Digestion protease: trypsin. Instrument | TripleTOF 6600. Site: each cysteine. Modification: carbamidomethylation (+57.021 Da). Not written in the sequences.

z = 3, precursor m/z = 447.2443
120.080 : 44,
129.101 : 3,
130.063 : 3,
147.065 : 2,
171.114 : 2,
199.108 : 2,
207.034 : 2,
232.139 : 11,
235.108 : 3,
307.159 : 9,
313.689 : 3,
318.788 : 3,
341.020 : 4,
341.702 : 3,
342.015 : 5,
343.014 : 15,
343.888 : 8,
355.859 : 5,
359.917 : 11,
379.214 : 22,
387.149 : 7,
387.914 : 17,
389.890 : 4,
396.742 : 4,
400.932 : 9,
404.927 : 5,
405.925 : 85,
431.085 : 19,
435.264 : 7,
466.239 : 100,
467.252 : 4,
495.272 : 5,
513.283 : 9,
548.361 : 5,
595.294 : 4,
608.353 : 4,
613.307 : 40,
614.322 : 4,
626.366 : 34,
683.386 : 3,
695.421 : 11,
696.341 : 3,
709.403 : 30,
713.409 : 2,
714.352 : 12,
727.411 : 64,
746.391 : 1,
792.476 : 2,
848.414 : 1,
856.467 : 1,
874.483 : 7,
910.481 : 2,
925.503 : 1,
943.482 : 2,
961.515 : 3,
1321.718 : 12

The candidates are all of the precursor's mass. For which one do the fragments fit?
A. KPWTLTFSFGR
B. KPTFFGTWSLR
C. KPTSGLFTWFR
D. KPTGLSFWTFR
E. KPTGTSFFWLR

Choose A, KPWTLTFSFGR.

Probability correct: 99%
Assignments:
ion	m/z
y2	232.139
y3	379.214
y4	466.239
y5	613.307
y5(2+)	307.159
y6	714.352
b4	513.283
b5	626.366
b5(2+)	313.689
b6	727.411
b7	874.483
b8	961.515
y5-H2O	595.294
y6-H2O	696.341
y8-H2O	910.481
b4-H2O	495.272
b5-H2O	608.353
b6-H2O	709.403
b7-H2O	856.467
internal FS	235.108
internal PWTLTF	746.391
imm(F)	120.080